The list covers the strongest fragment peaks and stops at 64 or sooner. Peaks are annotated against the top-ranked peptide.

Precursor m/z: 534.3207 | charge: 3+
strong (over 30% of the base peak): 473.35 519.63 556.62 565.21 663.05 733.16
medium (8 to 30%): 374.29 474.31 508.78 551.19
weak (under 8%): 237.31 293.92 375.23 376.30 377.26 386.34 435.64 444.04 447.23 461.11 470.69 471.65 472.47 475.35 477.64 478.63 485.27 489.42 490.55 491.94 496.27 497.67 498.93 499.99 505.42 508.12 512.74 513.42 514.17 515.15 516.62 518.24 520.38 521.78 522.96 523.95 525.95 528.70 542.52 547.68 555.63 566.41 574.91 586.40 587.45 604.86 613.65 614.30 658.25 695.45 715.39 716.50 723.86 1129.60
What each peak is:
y1	376.30
y2	473.35
y2^2+	237.31
y3	586.40
y3^2+	293.92
y6^2+	472.47
b5^2+	444.04
b7^2+	565.21
y1 isotope	377.26
y2 isotope	474.31
Putative peptide: K[TMT6plex]WNLDELPK[TMT6plex]
Probability: 0.65
Observed mass: 1599.940 Da

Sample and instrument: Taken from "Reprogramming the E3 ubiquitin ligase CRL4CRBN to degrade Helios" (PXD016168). This one is from Homo sapiens. Sample details: run type: fraction series; strain: Jurkat; material: cells; health: T-cell acute lymphoblastic leukemia cell line; time: 4 hours; tmt channels: vehicle (DMSO) x3, ALV1 1 µM, ALV2 1 µM; fraction: 3. Peptides were produced with trypsin as the protease. For these measurements the instrument was Orbitrap Fusion Lumos and fragmentation was done by CID. The fragment scans are low resolution (about ±0.5 m/z).